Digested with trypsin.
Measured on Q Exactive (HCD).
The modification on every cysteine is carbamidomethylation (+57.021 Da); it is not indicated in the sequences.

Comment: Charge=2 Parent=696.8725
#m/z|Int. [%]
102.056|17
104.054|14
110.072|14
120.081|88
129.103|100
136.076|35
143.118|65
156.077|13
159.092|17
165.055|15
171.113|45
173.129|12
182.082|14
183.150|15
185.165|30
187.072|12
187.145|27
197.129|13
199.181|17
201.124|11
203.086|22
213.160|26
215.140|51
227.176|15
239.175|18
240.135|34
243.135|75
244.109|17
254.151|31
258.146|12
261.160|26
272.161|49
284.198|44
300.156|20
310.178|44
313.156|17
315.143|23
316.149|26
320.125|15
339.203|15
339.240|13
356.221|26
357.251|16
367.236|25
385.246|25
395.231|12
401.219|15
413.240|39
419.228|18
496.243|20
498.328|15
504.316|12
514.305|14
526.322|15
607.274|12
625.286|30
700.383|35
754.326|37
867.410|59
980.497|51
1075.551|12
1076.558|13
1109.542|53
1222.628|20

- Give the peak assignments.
  - y1 +Y, 182.082
- y2 +K, 310.178
- y4 +GE, 496.243
- y5 +E, 625.286
- y6 +E, 754.326
- y7 +L, 867.410
- y8 +L, 980.497
- y9 +E, 1109.542
- y10 +I, 1222.628
- b2 +GL, 171.113
- b3 +I, 284.198
- b4 +E, 413.240
- b5 +L, 526.322
- y5-H2O, 607.274
- b4-H2O, 395.231
- a2, 143.118
- a4, 385.246
- a5, 498.328
- LIE internal, 356.221
- immonium E, 102.056
- immonium Y, 136.076

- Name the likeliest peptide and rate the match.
  GLIELLEEGEKY - very strong

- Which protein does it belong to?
  CYRIA/CYRIB Rac1 binding domain-containing protein (NEMVEDRAFT_v1g242616, A7S3J0), residues 367 to 378.

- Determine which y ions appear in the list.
  y1, y2, y4, y5, y6, y7, y8, y9 and y10.

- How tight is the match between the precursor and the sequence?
  The calculated m/z equals 696.8665; accordingly, the error equals +8.6 ppm.